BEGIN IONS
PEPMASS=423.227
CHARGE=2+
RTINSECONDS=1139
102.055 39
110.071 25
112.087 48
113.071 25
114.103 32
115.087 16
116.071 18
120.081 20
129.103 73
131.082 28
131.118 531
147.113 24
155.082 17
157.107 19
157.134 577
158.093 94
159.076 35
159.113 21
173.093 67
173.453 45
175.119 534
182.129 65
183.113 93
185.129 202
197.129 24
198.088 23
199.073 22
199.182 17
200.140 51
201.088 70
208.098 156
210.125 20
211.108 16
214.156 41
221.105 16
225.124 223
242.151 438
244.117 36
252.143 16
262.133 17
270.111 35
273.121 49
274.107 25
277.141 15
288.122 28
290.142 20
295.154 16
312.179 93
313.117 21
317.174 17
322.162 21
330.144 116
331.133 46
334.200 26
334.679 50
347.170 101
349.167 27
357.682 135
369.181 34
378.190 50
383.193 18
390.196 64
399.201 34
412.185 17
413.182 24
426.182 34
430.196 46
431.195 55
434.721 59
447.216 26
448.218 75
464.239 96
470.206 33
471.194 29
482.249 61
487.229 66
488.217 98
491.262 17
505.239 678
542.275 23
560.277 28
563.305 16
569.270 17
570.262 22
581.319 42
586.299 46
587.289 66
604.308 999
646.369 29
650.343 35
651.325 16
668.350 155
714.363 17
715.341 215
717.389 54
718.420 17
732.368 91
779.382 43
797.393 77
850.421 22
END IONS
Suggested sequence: LQVGTGDR [99%]
Modifications: none; Formula: C34H60N12O13; Calculated mass: 844.4403 Da; Matched intensity: 51%; Bond coverage: 6 of 7; Taxon: Fusobacterium nucleatum; Order not fixed by the main ion series: G6-D7
Fragment annotation:
* 112.087 = imm(R-NH3)
* 131.082 = int GT-CO
* 157.107 = y1-H2O
* 158.093 = y1-NH3
* 159.076 = int GT
* 175.119 = y1
* 214.156 = a2
* 225.124 = b2-NH3
* 242.151 = b2
* 244.117 = y5-H2O++
* 273.121 = y2-NH3
* 274.107 = int TGD
* 330.144 = y3-NH3
* 347.170 = y3
* 357.682 = y7-H2O++
* 431.195 = y4-NH3
* 448.218 = y4
* 487.229 = y5-H2O
* 488.217 = y5-NH3
* 505.239 = y5
* 586.299 = y6-H2O
* 604.308 = y6
* 714.363 = y7-H2O
* 715.341 = y7-NH3
* 732.368 = y7

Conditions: Sample from Fusobacterium nucleatum subsp. nucleatum ATCC 23726. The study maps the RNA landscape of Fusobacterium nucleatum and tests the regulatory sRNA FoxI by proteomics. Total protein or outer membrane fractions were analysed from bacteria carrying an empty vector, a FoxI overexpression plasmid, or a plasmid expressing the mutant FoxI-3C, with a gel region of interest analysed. Sample conditions: strain: ATCC 23726. The digesting enzyme was trypsin. Run on Orbitrap Fusion, fragmented with HCD.